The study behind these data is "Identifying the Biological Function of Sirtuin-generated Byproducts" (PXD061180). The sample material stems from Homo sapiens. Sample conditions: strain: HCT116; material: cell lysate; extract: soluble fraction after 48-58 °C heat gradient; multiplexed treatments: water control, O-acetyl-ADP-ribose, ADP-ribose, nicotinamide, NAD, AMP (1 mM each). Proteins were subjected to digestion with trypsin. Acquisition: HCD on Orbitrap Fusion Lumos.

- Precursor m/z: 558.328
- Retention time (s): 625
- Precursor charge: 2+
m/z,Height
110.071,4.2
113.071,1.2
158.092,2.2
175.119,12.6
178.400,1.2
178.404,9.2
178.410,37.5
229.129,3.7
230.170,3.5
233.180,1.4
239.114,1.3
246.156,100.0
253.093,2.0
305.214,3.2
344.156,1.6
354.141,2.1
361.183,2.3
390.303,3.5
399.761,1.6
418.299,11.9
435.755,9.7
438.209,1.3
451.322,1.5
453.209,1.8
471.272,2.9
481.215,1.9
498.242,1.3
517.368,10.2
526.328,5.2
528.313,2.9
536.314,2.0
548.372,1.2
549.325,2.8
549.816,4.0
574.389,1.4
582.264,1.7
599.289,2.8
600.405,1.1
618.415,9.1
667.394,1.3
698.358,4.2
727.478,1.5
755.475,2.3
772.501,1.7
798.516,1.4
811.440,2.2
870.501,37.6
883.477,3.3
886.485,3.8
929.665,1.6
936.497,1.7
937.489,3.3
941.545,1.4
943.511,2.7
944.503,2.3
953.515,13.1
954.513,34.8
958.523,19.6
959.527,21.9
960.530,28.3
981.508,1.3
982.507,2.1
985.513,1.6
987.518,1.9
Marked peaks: y1 +R = 175.119; y2 +A = 246.156; y3 +D = 361.183; y4 +H = 498.242; y5 +T = 599.289; y6 +V = 698.358; b1 +[+304.2071]-L = 418.299; b2 +V = 517.368; b3 +T = 618.415; b4 +H = 755.475; b5 +D = 870.501; b5 2+ = 435.755; b6 +A = 941.545; b6 2+ = 471.272; y1-NH3 = 158.092; y2-NH3 = 229.129; y3-NH3 = 344.156; y4-NH3 = 481.215; y5-NH3 = 582.264; b3-H2O = 600.405; a1 = 390.303; a4 = 727.478; p-H2O 2+ = 549.325; p-NH3 2+ = 549.816; internal-TH = 239.114; internal-HD = 253.093; internal-THD = 354.141; internal-VTHD = 453.209; Imm-H = 110.071; cleaved tag = 305.214
Sequence: [+304.2071]-LVTHDAR - 0.99
Molecular formula: C42[13C]7H83N13[15N]2O14
Theoretical neutral mass: 1114.6419 Da
Cleavages seen: 6 of 6
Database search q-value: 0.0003
Measured neutral mass: 1114.641 Da
Stretches of unproven order: none